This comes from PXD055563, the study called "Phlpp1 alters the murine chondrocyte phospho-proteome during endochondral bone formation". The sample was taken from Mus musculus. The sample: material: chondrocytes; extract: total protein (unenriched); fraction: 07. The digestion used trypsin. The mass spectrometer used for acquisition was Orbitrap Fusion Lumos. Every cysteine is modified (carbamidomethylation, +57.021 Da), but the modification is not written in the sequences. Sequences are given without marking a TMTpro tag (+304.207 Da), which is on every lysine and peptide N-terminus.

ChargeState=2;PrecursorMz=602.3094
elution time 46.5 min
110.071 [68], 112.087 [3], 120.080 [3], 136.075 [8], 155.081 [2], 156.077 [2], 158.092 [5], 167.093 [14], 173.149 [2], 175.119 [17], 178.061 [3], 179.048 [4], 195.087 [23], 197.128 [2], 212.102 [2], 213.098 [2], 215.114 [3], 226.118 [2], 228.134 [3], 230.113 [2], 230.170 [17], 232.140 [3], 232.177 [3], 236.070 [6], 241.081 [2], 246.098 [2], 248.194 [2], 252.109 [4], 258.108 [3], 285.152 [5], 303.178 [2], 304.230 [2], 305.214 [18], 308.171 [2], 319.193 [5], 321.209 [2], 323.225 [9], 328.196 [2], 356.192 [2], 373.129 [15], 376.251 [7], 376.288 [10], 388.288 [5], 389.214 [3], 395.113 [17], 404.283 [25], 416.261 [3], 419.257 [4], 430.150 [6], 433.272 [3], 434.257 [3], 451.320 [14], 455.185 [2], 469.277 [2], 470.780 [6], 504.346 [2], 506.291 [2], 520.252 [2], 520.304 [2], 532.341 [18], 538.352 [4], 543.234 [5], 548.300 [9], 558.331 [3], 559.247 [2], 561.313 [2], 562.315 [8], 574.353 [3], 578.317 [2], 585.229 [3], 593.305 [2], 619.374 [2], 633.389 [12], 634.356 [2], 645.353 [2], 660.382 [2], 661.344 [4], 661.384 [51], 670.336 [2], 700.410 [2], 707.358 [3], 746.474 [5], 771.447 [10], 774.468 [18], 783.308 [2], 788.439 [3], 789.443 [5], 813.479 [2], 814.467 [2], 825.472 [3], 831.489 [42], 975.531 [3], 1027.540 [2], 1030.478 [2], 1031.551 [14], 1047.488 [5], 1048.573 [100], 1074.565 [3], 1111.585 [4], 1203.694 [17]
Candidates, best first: {"VQELGHGC": "99%"}
Monoisotopic mass: 1202.6038 Da
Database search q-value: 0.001
Measured neutral mass: 1202.604 Da
Specificity: one end was not made by the enzyme
Order not shown by the fragments: none
Explained peaks: 110.071 (imm. H), 661.384 (b3), 831.489 (b5), 404.283 (b1), 774.468 (b4), 532.341 (b2), 305.214 (intact tag), 373.129 (y3), 633.389 (a3), 376.288 (a1), 236.070 (y2), 430.150 (y4), 746.474 (a4), 543.234 (y5), 179.048 (y1), 252.109 (internal GHG), 504.346 (a2), 593.305 (precursor-H2O++), 814.467 (b5-NH3), 308.171 (internal LGH), 783.308 (y7-NH3), 813.479 (b5-H2O)